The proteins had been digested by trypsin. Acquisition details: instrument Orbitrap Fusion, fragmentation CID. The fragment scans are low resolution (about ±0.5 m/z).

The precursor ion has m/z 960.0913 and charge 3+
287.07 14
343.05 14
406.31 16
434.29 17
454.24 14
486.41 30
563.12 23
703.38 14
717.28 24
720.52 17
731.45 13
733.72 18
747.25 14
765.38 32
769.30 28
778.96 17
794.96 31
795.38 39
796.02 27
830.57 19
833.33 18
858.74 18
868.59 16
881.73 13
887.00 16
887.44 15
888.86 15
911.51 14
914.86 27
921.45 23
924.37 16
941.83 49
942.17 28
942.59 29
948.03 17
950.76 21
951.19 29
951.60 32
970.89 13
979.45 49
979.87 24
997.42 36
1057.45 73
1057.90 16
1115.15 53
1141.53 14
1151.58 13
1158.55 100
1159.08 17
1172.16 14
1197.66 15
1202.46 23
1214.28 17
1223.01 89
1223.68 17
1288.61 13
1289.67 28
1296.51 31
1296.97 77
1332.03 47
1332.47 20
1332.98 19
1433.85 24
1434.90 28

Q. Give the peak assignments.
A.
y21^2	1158.55
y22^2 or b22^2	1223.01
y23^2	1296.97
y19^2	1057.45
y20^2	1115.15
b17^2	941.83
y17^2	979.45
y24^2	1332.03
y9	997.42
b7	765.38
y7	769.30
y16^2	914.86
b5	563.12
b9	921.45
y13^2	733.72
y15^2	833.33
y4 or b4	434.29
b3	287.07
b7-H2O	747.25

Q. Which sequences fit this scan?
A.
#1 TNAFESDGVEYQANFHAPMSTFSTAR (confidence 99%)

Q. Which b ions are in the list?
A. b3, b5, b7, b9 and b17.